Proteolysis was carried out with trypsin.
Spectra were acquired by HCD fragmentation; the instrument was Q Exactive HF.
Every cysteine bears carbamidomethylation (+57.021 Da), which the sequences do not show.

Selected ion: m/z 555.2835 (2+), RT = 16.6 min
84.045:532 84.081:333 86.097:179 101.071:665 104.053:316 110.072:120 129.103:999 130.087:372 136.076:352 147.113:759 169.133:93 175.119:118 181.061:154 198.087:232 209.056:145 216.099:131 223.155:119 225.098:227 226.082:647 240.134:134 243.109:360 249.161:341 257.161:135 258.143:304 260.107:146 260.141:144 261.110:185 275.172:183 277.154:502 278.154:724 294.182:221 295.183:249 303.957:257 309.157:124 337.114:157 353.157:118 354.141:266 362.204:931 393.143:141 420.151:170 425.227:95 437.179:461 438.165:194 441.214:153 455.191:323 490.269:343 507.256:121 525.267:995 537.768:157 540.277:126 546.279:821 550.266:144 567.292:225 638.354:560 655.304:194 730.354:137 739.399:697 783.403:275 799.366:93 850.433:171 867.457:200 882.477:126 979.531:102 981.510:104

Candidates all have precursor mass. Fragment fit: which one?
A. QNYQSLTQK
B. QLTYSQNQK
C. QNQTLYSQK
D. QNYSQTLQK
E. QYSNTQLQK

QNQTLYSQK, option C. Counting the matched b and y ions gives 5 for A, 3 for B, 9 for C, 5 for D and 3 for E.

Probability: 99%
Peaks accounted for: 147.113 [y1] | 275.172 [y2] | 362.204 [y3] | 525.267 [y4] | 638.354 [y5] | 739.399 [y6] | 867.457 [y7] | 981.510 [y8] | 243.109 [b2] | 129.103 [y1-H2O] | 130.087 [y1-NH3] | 257.161 [y2-H2O] | 258.143 [y2-NH3] | 507.256 [y4-H2O] | 850.433 [y7-NH3] | 425.227 [y7-H2O²⁺] | 225.098 [b2-H2O] | 226.082 [b2-NH3] | 353.157 [b3-H2O] | 354.141 [b3-NH3] | 455.191 [b4-NH3] | 567.292 [b5-H2O] | 730.354 [b6-H2O] | 101.071 [a1] | 546.279 [prec-H2O²⁺] | 198.087 [internal SQ-H2O] | 216.099 [internal SQ] | 249.161 [internal LY-CO] | 277.154 [internal LY] | 84.045 [immonium Q-NH3] | 84.081 [immonium K-NH3] | 86.097 [immonium L/I] | 136.076 [immonium Y]